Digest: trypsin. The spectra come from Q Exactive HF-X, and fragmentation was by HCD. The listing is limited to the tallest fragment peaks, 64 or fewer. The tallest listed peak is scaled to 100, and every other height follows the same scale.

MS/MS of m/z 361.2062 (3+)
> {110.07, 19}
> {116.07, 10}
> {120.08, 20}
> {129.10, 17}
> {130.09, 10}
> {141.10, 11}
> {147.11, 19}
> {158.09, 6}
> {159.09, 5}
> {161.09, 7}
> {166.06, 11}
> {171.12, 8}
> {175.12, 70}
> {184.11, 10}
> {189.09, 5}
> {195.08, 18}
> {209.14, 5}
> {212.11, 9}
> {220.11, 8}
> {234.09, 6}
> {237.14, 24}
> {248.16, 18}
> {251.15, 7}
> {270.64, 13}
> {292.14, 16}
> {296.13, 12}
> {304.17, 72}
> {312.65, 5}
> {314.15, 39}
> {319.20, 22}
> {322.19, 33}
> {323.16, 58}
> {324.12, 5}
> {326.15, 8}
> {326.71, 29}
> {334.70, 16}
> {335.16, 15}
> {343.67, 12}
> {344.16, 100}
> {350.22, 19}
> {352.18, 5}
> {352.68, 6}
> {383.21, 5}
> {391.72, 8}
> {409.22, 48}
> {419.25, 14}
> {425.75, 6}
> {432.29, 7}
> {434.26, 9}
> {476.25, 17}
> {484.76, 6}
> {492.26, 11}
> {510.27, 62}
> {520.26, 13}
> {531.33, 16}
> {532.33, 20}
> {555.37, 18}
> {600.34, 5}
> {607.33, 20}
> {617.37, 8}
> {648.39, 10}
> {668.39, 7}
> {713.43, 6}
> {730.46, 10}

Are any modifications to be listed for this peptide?
No, there is none to report.

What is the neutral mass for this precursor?
1080.597 Da, calculated as (m/z − 1.00728) × 3.

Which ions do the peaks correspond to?
y1 (175.12), imm. H (110.07), y8-NH3++ (476.25), y5 (531.33), y6++ (334.70), y7++ (391.72), y6 (668.39), y1-NH3 (158.09), y8++ (484.76), imm. W (159.09), y7-NH3++ (383.21)

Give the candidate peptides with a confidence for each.
#1 LWNHGSVIR (confident)
Another precursor seems to contribute: IVHLGQIATK/3 at m/z 360.56, with y1 (147.11), y2 (248.16), y3 (319.20), b3 (350.22), y4 (432.29), y6 (617.37), b6 (648.39), y7 (730.46)